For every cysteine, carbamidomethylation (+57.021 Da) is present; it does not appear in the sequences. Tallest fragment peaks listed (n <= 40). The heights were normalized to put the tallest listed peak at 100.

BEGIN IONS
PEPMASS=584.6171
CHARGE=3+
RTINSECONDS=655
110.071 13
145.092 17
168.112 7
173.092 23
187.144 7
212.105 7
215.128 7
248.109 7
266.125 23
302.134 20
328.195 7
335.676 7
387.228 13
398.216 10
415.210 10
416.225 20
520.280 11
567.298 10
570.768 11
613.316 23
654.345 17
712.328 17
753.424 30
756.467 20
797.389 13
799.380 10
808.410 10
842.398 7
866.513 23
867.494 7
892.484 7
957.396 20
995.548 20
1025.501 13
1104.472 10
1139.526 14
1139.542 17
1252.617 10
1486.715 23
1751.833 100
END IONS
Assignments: 520.280 (y5), 398.216 (y7²⁺), 1025.501 (y9), 1139.526 (y11), 1252.617 (y12), 1486.715 (y14), 266.125 (b2), 613.316 (b5), 957.396 (b9), 1104.472 (b10), 799.380 (y15-NH3²⁺), 248.109 (b2-H2O), 1751.833 (prec), 110.071 (imm. H)
Likeliest peptide: HQSFIGGDDFKSGQTK, highly likely, 90%
Mods: none
Chemical formula: C76H114N22O26
Monoisotopic mass: 1750.8275 Da
Bond coverage: 7 of 15
Measured neutral mass: 1750.829 Da
Residues whose order the peaks leave open: H1-Q2, S3-F4, S12-K16

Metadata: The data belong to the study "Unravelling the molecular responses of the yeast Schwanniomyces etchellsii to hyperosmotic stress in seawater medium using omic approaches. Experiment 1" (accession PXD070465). Proteins were cut into peptides with trypsin. Instrument = TripleTOF 6600+.